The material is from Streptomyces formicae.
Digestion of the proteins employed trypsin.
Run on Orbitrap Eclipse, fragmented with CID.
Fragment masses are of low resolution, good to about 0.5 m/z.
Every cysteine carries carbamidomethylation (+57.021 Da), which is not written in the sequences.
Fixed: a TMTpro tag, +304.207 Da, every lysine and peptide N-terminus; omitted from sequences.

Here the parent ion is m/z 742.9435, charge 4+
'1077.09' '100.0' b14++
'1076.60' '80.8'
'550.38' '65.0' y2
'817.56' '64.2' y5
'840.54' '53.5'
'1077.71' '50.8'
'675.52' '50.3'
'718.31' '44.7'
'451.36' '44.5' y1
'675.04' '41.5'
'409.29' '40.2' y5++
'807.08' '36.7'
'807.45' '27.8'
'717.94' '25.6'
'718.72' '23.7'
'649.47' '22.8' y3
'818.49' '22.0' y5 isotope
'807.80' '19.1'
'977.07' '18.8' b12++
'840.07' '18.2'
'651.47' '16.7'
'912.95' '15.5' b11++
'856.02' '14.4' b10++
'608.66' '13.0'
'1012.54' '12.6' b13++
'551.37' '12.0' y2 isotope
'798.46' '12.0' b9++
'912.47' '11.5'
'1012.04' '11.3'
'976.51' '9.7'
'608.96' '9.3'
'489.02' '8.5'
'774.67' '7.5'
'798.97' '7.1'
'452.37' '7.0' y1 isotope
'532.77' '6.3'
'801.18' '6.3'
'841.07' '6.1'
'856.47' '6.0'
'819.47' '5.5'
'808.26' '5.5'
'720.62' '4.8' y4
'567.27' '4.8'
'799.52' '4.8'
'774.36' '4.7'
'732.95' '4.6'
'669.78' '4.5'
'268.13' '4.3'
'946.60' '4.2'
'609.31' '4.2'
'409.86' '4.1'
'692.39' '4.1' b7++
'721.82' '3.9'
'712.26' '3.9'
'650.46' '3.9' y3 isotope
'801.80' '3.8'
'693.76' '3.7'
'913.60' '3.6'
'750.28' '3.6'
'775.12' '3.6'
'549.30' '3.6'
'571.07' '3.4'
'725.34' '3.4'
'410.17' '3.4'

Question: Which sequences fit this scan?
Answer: KPEGIYSVIDLQAEPAVVK
Match probability: 0.99

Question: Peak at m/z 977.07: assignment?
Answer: The annotation at m/z 977.07 is b12++, which stands for the first 12 residues (KPEGIYSVIDLQ), charge 2+.